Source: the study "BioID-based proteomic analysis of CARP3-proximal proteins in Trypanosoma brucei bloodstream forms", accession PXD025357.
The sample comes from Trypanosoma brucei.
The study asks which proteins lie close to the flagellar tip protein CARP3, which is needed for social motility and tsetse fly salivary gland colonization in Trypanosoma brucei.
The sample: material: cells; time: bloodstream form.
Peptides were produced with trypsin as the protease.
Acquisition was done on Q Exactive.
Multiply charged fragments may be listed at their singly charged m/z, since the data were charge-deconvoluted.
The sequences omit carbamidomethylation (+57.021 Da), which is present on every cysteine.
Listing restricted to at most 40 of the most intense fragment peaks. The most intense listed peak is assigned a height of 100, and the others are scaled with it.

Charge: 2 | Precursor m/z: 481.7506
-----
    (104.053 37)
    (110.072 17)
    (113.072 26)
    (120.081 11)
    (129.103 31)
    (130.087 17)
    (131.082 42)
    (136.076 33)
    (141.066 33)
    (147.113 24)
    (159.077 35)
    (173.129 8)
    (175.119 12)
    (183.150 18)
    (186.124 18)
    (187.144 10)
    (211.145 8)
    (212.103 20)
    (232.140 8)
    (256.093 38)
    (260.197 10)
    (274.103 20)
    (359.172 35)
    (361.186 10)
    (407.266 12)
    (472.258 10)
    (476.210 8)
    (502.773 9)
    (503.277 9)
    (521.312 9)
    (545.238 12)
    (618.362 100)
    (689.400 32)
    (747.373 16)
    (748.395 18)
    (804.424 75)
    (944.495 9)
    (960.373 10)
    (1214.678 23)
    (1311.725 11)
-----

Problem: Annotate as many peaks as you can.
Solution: 147.113 = y1 | 260.197 = y2 | 407.266 = y3 | 521.312 = y4 | 618.362 = y5 | 689.400 = y6 | 804.424 = y7 | 159.077 = b2 | 274.103 = b3 | 129.103 = y1-H2O | 130.087 = y1-NH3 | 141.066 = b2-H2O | 256.093 = b3-H2O | 131.082 = a2 | 212.103 = internal PN | 359.172 = internal PNF | 472.258 = internal PNFL | 120.081 = immonium F

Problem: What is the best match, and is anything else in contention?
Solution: GTDAPNFLK (high)

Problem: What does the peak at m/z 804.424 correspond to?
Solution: The ion y7 accounts for m/z 804.424: the last 7 residues (DAPNFLK), charge 1+.